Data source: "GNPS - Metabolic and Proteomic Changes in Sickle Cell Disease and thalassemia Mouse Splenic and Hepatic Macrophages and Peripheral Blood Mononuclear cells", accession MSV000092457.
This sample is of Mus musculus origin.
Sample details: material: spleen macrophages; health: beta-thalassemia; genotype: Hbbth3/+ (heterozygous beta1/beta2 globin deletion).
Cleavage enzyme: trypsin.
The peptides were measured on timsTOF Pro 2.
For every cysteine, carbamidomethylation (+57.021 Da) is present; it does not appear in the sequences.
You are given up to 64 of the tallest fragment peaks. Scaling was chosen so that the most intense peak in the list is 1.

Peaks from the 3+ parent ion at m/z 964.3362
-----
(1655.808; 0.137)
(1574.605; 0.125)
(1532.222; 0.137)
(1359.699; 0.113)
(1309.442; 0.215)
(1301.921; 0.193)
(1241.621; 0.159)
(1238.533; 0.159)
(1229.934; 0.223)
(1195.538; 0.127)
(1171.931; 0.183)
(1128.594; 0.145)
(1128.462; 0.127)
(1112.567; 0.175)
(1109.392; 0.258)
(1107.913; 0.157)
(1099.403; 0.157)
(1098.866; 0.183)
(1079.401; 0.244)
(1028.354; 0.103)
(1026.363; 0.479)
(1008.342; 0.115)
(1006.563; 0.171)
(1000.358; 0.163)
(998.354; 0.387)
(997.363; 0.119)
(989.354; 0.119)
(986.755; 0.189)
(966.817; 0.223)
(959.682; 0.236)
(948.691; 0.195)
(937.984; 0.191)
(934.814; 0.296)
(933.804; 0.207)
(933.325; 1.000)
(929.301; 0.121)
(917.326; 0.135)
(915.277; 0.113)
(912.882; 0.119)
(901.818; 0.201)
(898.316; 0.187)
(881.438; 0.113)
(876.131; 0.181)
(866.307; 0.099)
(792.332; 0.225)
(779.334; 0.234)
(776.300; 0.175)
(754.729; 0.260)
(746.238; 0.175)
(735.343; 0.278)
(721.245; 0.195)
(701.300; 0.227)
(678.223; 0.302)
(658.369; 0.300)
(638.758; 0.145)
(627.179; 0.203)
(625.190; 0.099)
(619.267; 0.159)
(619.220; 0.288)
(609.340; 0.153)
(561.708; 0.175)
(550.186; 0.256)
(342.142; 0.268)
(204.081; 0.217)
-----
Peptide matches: {"CICDEGYQPPM(ox)CEDCPSCGSHCR": "good"}
Modified residues: oxidation on M11; Chemical formula: C110H167N35O43S7; Theoretical neutral mass: 2890.0002 Da; Backbone bonds with an ion: 6 of 22; From protein: Integrin beta-2 (Itgb2, P11835); Measured neutral mass: 2889.987 Da; Order not fixed by the main ion series: C1-I2, C3-D4, G6-Y7, P9-S17, C18-R23
Fragment matches:
-----
(1655.808; 0.137) [?]
(1574.605; 0.125) [?]
(1532.222; 0.137) [?]
(1359.699; 0.113) [?]
(1309.442; 0.215) [y21(2+)]
(1301.921; 0.193) [?]
(1241.621; 0.159) [?]
(1238.533; 0.159) [?]
(1229.934; 0.223) [?]
(1195.538; 0.127) [?]
(1171.931; 0.183) [y19(2+)]
(1128.594; 0.145) [?]
(1128.462; 0.127) [?]
(1112.567; 0.175) [?]
(1109.392; 0.258) [?]
(1107.913; 0.157) [?]
(1099.403; 0.157) [?]
(1098.866; 0.183) [y18-17(2+)]
(1079.401; 0.244) [?]
(1028.354; 0.103) [?]
(1026.363; 0.479) [b8]
(1008.342; 0.115) [b8-18]
(1006.563; 0.171) [?]
(1000.358; 0.163) [?]
(998.354; 0.387) [?]
(997.363; 0.119) [y16(2+)]
(989.354; 0.119) [?]
(986.755; 0.189) [?]
(966.817; 0.223) [?]
(959.682; 0.236) [?]
(948.691; 0.195) [?]
(937.984; 0.191) [?]
(934.814; 0.296) [?]
(933.804; 0.207) [?]
(933.325; 1.000) [y15(2+)]
(929.301; 0.121) [?]
(917.326; 0.135) [?]
(915.277; 0.113) [?]
(912.882; 0.119) [?]
(901.818; 0.201) [?]
(898.316; 0.187) [b7]
(881.438; 0.113) [?]
(876.131; 0.181) [?]
(866.307; 0.099) [?]
(792.332; 0.225) [?]
(779.334; 0.234) [?]
(776.300; 0.175) [y6]
(754.729; 0.260) [?]
(746.238; 0.175) [?]
(735.343; 0.278) [?]
(721.245; 0.195) [?]
(701.300; 0.227) [?]
(678.223; 0.302) [b5]
(658.369; 0.300) [?]
(638.758; 0.145) [?]
(627.179; 0.203) [?]
(625.190; 0.099) [?]
(619.267; 0.159) [?]
(619.220; 0.288) [?]
(609.340; 0.153) [?]
(561.708; 0.175) [?]
(550.186; 0.256) [?]
(342.142; 0.268) [?]
(204.081; 0.217) [?]
-----